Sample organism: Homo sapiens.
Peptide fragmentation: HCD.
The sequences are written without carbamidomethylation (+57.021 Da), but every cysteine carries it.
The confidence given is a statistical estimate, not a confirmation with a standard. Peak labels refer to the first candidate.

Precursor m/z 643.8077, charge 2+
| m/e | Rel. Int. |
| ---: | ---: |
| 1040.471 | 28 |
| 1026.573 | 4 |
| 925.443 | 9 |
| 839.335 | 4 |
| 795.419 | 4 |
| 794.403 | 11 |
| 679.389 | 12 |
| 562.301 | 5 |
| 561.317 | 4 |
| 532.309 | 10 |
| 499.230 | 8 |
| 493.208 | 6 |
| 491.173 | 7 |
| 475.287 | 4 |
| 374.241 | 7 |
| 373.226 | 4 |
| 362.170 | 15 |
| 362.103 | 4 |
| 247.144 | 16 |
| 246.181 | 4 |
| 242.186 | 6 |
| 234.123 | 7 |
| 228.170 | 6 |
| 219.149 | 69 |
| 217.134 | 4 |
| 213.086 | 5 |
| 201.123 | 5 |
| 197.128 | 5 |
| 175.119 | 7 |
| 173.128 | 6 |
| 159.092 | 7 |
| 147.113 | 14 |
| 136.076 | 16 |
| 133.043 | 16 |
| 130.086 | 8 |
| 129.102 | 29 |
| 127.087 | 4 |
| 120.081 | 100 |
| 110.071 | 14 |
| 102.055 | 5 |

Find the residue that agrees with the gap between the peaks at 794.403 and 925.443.
A residue mass of 131.040, that of methionine (M), matches the observed gap of 131.040.

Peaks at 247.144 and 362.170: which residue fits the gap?
The separation is 115.026, consistent with aspartate (D) at residue mass 115.027.

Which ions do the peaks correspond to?
147.113 y1 +K | 246.181 y2 +V | 374.241 y4 +GA | 475.287 y5 +T | 532.309 y6 +G | 794.403 y8 +DF | 925.443 y9 +M | 1040.471 y10 +D | 247.144 b2 +FV | 362.170 b3 +D | 493.208 b4 +M | 129.102 y1-H2O | 130.086 y1-NH3 | 228.170 y2-H2O | 219.149 a2 | 362.103 int. DMD | 120.081 Imm-F

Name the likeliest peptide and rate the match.
FVDMDFGTGAVK (confidence 0.99)

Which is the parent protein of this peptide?
Valine--tRNA ligase (VARS1, P26640), residues 580 to 591.

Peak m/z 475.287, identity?
Peak at m/z 475.287, assigned y5: the last 5 residues (TGAVK), charge 1+.